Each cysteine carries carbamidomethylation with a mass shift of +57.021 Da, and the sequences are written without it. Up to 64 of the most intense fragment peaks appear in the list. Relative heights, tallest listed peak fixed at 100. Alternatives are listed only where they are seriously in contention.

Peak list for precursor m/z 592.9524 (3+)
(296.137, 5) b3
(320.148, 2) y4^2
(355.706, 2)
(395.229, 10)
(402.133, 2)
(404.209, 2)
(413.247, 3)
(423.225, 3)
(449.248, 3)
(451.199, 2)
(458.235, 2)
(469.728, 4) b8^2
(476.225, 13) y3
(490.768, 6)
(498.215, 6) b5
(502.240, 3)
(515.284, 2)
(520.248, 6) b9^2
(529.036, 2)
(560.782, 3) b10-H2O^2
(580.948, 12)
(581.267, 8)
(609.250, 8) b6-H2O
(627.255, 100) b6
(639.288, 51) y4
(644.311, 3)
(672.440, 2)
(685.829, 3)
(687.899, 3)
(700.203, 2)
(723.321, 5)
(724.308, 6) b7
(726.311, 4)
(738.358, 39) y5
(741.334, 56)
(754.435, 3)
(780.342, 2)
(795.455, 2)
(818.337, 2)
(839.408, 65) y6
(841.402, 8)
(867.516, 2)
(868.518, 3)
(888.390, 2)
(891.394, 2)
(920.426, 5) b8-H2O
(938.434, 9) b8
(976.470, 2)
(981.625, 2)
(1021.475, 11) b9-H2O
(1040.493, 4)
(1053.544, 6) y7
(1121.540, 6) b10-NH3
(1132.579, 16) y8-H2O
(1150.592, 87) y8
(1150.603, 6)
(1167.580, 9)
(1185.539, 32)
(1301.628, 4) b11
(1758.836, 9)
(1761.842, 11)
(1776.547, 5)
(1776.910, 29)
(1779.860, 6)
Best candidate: HASMAEPK[+86.0368]TVYWDR
Confidence: highly likely, 90%
Competing matches: none
Formula: C79H117N21O24S | Matched intensity: 62% | Cleavages seen: 8 of 13 | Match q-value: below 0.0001 | Protein: Beta-2-microglobulin (B2m, P01887) | Measured neutral mass: 1775.835 Da

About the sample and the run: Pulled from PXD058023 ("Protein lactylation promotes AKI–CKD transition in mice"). The biological material was derived from Mus musculus. Sample conditions: material: kidney. The proteins had been digested by trypsin. Acquisition was done on timsTOF Pro. Where isotope peaks gave a fragment's charge, it was converted to its singly charged m/z.